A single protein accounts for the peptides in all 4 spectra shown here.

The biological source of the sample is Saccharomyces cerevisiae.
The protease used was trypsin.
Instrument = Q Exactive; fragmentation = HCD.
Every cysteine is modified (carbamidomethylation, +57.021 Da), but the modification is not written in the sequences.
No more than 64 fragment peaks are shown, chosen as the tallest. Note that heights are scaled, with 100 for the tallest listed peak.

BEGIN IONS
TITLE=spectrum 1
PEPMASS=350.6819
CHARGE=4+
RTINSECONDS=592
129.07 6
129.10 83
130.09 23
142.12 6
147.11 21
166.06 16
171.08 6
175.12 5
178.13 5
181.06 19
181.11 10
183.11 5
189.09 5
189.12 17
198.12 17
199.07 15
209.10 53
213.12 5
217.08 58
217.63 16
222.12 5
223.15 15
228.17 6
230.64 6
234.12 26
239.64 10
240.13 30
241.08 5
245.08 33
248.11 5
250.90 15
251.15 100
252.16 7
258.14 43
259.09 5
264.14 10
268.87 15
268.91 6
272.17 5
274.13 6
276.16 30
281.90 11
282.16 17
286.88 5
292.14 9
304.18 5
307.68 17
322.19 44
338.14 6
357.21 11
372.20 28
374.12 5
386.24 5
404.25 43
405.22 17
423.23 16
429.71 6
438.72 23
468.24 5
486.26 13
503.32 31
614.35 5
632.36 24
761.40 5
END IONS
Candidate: LHATTDEEVKEK
How sure: near certain, 99%
Labelled peaks: 129.10: y1-H2O | 130.09: y1-NH3 | 147.11: y1 | 181.11: int(HA-CO) | 189.09: int(TD-CO) | 199.07: int(TD-H2O) | 209.10: int(HA) | 217.08: int(TD) | 223.15: a2 | 228.17: int(VK) | 241.08: int(EE-H2O) | 245.08: int(DE) | 251.15: b2 | 252.16: y4++ | 258.14: y2-H2O | 259.09: int(EE) | 276.16: y2 | 304.18: b3-H2O | 307.68: y5-H2O++ | 322.19: b3 | 357.21: int(EVK) | 372.20: y6-H2O++ | 374.12: int(DEE) | 386.24: y3-H2O | 404.25: y3 | 405.22: b4-H2O | 423.23: b4 | 429.71: y7-H2O++ | 438.72: y7++ | 486.26: int(EEVK) | 503.32: y4 | 614.35: y5-H2O | 632.36: y5 | 761.40: y6

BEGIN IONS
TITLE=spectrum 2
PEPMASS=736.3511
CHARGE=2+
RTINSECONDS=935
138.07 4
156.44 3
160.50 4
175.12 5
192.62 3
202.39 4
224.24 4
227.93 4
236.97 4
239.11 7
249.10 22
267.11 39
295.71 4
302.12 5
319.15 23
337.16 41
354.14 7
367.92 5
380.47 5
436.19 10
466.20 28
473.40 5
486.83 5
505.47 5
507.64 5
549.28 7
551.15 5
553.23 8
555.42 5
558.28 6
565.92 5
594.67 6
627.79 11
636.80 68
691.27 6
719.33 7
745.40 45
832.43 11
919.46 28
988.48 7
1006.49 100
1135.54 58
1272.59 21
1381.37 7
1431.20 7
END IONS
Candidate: AQHESSSPVLCTR
How sure: near certain, 99%
Labelled peaks: 175.12: y1 | 239.11: int(HE-CO) | 249.10: int(HE-H2O) | 267.11: int(HE) | 319.15: b3-H2O | 337.16: b3 | 354.14: int(HES) | 436.19: y3 | 466.20: b4 | 549.28: y4 | 553.23: b5 | 627.79: y11-H2O++ | 636.80: y11++ | 745.40: y6 | 832.43: y7 | 919.46: y8 | 988.48: y9-H2O | 1006.49: y9 | 1135.54: y10 | 1272.59: y11

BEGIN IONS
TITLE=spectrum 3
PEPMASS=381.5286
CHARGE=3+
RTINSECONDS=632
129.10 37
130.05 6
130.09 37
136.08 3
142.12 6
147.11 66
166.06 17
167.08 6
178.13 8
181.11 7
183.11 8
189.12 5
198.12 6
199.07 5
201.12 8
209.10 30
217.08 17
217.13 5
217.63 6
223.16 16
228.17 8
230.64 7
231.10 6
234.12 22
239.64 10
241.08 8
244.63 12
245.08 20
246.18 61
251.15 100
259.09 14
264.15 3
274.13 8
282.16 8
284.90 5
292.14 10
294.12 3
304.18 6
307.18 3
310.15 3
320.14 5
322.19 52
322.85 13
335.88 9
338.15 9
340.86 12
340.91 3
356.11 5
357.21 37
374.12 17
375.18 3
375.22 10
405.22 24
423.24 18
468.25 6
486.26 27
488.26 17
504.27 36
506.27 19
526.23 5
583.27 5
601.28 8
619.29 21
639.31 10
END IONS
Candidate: LHATTDEEVK
How sure: near certain, 99%
Labelled peaks: 129.10: y1-H2O | 130.09: y1-NH3 | 147.11: y1 | 181.11: int(HA-CO) | 199.07: int(TD-H2O) | 209.10: int(HA) | 217.08: int(TD) | 223.16: a2 | 228.17: y2-H2O | 231.10: int(EE-CO) | 241.08: int(EE-H2O) | 245.08: int(DE) | 246.18: y2 | 251.15: b2 | 259.09: int(EE) | 304.18: b3-H2O | 310.15: y5++ | 322.19: b3 | 356.11: int(DEE-H2O) | 357.21: y3-H2O | 374.12: int(DEE) | 375.22: y3 | 405.22: b4-H2O | 423.24: b4 | 486.26: y4-H2O | 504.27: y4 | 506.27: b5-H2O | 601.28: y5-H2O | 619.29: y5 | 639.31: b6

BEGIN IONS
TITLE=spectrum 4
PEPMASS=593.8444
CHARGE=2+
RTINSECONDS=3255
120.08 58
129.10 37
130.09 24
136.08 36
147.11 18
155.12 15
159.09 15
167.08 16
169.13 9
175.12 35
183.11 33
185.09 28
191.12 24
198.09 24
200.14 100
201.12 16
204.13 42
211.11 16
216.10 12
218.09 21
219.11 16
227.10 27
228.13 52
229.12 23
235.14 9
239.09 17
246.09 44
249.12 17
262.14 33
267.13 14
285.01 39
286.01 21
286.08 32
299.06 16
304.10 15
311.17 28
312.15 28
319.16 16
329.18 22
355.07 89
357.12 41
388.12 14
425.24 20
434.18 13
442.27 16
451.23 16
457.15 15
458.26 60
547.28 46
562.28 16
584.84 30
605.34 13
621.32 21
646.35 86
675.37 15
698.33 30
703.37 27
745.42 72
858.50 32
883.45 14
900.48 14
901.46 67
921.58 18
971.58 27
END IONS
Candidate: QSLLVVATAER
How sure: near certain, 99%
Labelled peaks: 175.12: y1 | 198.09: b2-H2O | 216.10: b2 | 311.17: b3-H2O | 312.15: b3-NH3 | 329.18: b3 | 425.24: b4-NH3 | 547.28: y5 | 584.84: p-H2O++ | 646.35: y6 | 745.42: y7 | 858.50: y8 | 971.58: y9

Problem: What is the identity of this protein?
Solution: mRNA export factor GLE2 (GLE2, P40066).

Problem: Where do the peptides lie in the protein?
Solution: AQHESSSPVLCTR (75-87), QSLLVVATAER (176-186), LHATTDEEVK (351-360), LHATTDEEVKEK (351-362).

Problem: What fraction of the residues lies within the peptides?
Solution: They account for 36 of the protein's 365 residues (10%).